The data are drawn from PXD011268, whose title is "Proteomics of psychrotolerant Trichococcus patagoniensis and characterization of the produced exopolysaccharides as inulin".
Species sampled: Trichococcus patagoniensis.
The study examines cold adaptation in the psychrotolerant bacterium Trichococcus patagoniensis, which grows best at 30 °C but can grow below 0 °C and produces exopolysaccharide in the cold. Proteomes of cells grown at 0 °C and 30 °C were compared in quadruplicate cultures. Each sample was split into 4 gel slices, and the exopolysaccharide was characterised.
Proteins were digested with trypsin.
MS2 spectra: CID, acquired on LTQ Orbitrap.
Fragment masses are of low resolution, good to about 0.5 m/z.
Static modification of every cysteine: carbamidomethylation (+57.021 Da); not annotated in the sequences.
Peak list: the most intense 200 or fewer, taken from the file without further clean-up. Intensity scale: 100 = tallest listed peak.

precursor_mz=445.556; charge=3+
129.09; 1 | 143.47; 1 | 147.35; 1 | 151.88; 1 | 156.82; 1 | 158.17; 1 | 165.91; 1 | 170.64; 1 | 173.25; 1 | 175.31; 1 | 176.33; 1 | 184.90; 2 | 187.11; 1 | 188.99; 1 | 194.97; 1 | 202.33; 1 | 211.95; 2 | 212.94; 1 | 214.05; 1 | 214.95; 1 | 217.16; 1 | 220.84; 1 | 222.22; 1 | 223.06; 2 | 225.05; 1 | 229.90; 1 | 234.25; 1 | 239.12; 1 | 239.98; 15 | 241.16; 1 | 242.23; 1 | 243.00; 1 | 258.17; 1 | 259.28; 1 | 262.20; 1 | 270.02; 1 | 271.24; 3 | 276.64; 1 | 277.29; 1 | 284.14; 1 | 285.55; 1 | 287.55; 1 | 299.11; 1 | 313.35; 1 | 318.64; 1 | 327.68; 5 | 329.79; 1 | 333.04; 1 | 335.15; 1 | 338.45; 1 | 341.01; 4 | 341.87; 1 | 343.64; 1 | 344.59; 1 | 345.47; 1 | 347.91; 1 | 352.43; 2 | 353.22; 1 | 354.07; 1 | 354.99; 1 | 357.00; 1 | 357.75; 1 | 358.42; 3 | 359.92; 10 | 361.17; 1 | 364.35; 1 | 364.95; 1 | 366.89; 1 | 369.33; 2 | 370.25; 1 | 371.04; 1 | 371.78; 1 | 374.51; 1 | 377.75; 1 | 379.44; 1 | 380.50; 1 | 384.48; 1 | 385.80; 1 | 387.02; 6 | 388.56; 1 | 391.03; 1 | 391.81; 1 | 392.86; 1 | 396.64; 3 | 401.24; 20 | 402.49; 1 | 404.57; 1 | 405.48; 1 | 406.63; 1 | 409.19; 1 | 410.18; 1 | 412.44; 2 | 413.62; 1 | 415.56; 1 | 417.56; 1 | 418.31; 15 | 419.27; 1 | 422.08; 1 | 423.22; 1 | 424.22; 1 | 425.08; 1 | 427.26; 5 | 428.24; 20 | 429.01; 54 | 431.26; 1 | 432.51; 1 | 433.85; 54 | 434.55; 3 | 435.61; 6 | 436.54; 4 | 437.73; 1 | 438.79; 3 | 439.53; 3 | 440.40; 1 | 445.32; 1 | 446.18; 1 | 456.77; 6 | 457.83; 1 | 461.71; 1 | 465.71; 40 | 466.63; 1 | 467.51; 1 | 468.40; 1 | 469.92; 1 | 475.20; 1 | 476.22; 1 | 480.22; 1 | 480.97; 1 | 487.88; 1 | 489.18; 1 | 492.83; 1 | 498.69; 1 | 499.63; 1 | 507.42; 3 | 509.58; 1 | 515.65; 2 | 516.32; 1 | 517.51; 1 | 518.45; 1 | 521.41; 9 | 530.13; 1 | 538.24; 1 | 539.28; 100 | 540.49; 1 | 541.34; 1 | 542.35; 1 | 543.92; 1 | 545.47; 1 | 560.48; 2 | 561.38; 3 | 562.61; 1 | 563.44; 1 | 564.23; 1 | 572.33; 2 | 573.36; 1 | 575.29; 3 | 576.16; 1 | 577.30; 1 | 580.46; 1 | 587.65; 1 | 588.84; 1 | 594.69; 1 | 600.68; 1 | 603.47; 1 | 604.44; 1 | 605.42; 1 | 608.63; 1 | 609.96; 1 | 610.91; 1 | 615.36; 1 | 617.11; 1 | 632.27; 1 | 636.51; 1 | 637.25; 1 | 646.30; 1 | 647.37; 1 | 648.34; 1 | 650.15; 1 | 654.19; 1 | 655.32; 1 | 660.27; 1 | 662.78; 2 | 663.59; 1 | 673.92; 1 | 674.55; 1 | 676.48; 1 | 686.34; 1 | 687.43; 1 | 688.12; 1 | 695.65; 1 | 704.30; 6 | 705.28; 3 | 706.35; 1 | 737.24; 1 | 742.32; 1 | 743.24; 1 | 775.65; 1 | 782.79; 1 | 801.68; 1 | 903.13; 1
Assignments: 271.24 is y4^2, 327.68 is y5^2 +L, 401.24 is y6^2 +M[Oxidation], 465.71 is y7^2 +E, 539.28 is y8^2 +F, 359.92 is y8^3, 456.77 is y7-H2O^2, 239.98 is b2-H2O
Match: EQFEM[Oxidation]LTHKR
Confidence in the match: secure
Formula: C57H91N17O18S
Calculated monoisotopic mass: 1333.6449 Da
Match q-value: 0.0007
From protein: Small ribosomal subunit protein uS10 (rpsJ, A0A2T5IPA1)
Order not fixed by the main ion series: E1-Q2, T7-R10